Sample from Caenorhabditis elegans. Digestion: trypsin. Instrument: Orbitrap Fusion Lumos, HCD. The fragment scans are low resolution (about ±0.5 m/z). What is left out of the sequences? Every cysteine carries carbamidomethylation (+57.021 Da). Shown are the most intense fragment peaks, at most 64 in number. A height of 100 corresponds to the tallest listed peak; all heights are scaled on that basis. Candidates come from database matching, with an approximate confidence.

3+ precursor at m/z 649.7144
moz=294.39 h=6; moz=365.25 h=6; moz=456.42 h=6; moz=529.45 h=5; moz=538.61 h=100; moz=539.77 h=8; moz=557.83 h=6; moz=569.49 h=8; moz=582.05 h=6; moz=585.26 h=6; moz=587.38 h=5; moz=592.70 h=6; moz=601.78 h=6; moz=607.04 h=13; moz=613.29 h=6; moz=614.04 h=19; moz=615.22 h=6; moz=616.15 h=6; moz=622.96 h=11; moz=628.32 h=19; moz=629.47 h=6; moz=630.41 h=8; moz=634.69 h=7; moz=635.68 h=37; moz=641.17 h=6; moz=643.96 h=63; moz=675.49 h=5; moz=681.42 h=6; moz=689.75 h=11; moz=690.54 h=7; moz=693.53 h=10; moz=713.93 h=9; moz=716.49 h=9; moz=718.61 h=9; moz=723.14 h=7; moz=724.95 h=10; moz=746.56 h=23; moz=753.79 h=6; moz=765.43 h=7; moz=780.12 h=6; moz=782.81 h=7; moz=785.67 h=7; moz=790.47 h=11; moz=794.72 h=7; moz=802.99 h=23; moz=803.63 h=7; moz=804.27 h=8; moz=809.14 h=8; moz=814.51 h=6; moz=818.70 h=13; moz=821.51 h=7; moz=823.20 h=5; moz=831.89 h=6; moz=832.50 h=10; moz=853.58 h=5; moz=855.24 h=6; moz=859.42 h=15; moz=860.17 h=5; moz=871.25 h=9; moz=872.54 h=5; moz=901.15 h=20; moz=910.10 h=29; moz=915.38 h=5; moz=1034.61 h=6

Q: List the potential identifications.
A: KTLLITDKNVQNTIAFK (0.99)

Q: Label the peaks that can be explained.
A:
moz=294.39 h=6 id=?; moz=365.25 h=6 id=y3; moz=456.42 h=6 id=b4; moz=529.45 h=5 id=?; moz=538.61 h=100 id=?; moz=539.77 h=8 id=?; moz=557.83 h=6 id=?; moz=569.49 h=8 id=b5; moz=582.05 h=6 id=y10^2; moz=585.26 h=6 id=?; moz=587.38 h=5 id=?; moz=592.70 h=6 id=?; moz=601.78 h=6 id=?; moz=607.04 h=13 id=y16^3; moz=613.29 h=6 id=?; moz=614.04 h=19 id=?; moz=615.22 h=6 id=?; moz=616.15 h=6 id=?; moz=622.96 h=11 id=?; moz=628.32 h=19 id=b11^2; moz=629.47 h=6 id=?; moz=630.41 h=8 id=y11-H2O^2; moz=634.69 h=7 id=?; moz=635.68 h=37 id=?; moz=641.17 h=6 id=?; moz=643.96 h=63 id=precursor-H2O^3; moz=675.49 h=5 id=?; moz=681.42 h=6 id=?; moz=689.75 h=11 id=y12^2; moz=690.54 h=7 id=?; moz=693.53 h=10 id=y6; moz=713.93 h=9 id=?; moz=716.49 h=9 id=?; moz=718.61 h=9 id=?; moz=723.14 h=7 id=?; moz=724.95 h=10 id=?; moz=746.56 h=23 id=y13^2; moz=753.79 h=6 id=?; moz=765.43 h=7 id=?; moz=780.12 h=6 id=?; moz=782.81 h=7 id=?; moz=785.67 h=7 id=b7; moz=790.47 h=11 id=?; moz=794.72 h=7 id=?; moz=802.99 h=23 id=y14^2; moz=803.63 h=7 id=?; moz=804.27 h=8 id=?; moz=809.14 h=8 id=?; moz=814.51 h=6 id=?; moz=818.70 h=13 id=b15-H2O^2; moz=821.51 h=7 id=y7; moz=823.20 h=5 id=?; moz=831.89 h=6 id=?; moz=832.50 h=10 id=?; moz=853.58 h=5 id=?; moz=855.24 h=6 id=?; moz=859.42 h=15 id=y15^2; moz=860.17 h=5 id=?; moz=871.25 h=9 id=?; moz=872.54 h=5 id=?; moz=901.15 h=20 id=b16^2 or y16-H2O^2; moz=910.10 h=29 id=y16^2; moz=915.38 h=5 id=?; moz=1034.61 h=6 id=y9

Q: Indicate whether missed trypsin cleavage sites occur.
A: 2 found, after K1 and K8.